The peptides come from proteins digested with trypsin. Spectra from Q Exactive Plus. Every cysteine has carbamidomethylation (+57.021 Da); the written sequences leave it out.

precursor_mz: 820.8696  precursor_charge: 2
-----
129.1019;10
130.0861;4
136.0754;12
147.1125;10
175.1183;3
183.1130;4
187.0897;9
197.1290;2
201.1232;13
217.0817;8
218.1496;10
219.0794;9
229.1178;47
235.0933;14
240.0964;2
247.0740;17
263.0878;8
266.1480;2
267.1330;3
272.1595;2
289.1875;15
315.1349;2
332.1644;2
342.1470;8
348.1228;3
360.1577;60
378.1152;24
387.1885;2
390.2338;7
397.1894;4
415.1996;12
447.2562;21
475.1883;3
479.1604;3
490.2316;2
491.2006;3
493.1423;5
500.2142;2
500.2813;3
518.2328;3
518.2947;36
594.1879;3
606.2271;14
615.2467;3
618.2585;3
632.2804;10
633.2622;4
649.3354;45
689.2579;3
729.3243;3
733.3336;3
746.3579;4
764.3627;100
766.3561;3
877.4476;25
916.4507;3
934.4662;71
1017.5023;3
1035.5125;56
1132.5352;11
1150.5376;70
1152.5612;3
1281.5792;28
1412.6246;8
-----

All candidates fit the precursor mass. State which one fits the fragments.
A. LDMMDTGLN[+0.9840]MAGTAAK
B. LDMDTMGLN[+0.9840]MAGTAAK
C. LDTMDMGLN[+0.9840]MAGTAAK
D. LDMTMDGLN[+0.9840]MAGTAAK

LDMMDTGLN[+0.9840]MAGTAAK, choice A. Count of matched b and y ions: 18 for A, 15 for B, 12 for C and 14 for D.

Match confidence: secure
Matched peaks: y8 (764.36), y10 (934.47), y12 (1150.54), b3 (360.16), y11 (1035.51), b2 (229.12), y7 (649.34), y6 (518.29), y13 (1281.58), y9 (877.45), internal-DMM (378.12), y5 (447.26), internal-DM (247.07), y3 (289.19), internal-MM-CO (235.09), b5 (606.23), a2 (201.12), y12-H2O (1132.54), y13-H2O²⁺ (632.28), y2 (218.15), y1-H2O (129.10), y1 (147.11), internal-DM-CO (219.08), y14 (1412.62), internal-DT (217.08), internal-MM (263.09), b3-H2O (342.15), y4 (390.23), internal-DMMD (493.14), y1-NH3 (130.09), y8-H2O (746.36), y6-H2O (500.28), y11-H2O (1017.50), internal-MMDT (479.16), b4 (491.20), y10-H2O (916.45), b6-H2O (689.26), internal-MDT (348.12), a3 (332.16), internal-DTGL (387.19), y3-NH3 (272.16)